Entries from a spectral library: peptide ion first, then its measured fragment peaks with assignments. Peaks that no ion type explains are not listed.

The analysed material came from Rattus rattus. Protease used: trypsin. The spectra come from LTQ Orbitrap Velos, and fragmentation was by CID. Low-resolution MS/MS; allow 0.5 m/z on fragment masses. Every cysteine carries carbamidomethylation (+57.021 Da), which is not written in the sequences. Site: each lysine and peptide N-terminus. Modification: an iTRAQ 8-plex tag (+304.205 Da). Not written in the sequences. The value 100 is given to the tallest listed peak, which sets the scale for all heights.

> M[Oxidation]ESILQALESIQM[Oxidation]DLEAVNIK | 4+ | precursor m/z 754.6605
451.4 100 y1
547.4 100 b7 2+ or y2-NH3
564.4 29 y2
565.3 11 y2 13C
581.3 6 b2
660.3 33 y3-H2O
668.3 27 b3
669.3 9 b3 13C
677.1 15 y9 2+
678.3 91 y3
679.3 20 y3 13C
703.0 16 b10-H2O 2+
777.3 10 y4
781.2 22 b4
782.2 6 b4 13C
797.4 8 y11 2+
840.8 25 y12 2+
905.4 28 y13 2+
962.0 9 y14 2+
997.6 5 y15 2+
1019.9 13 b15 2+
1084.9 12 b16 2+
1120.0 20 b17 2+
1169.6 8 b18 2+
1335.7 10 b9
1336.8 7 b9 13C
1535.7 8 b11
1536.8 5 b11 13C
Match confidence: 99%

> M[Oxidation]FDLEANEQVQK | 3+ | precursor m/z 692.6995
290.3 2 y2 2+
404.0 3 y4 2+
451.4 42 y1
561.3 15 y7 2+ or y2-H2O
562.4 44 b7-H2O 2+ or y2-NH3
579.4 61 y2
580.4 13 y2 13C
599.4 5 b2
636.0 54 b8 2+
660.4 3 y3-H2O
700.1 13 b9 2+
714.4 8 b3
715.4 2 b3 13C
749.6 100 b10 2+
789.6 4 y4-NH3
790.5 2 y4-NH3 13C
806.6 12 y4
807.6 4 y4 13C
827.5 13 b4
828.5 4 b4 13C
935.6 3 y5
956.5 26 b5
957.5 10 b5 13C
1027.5 17 b6
1028.5 9 b6 13C
1141.6 9 b7
1142.6 5 b7 13C
1270.6 6 b8
1271.6 3 b8 13C
1398.6 2 b9
1399.6 2 b9 13C
1497.7 2 b10
1498.7 2 b10 13C
Match confidence: 99%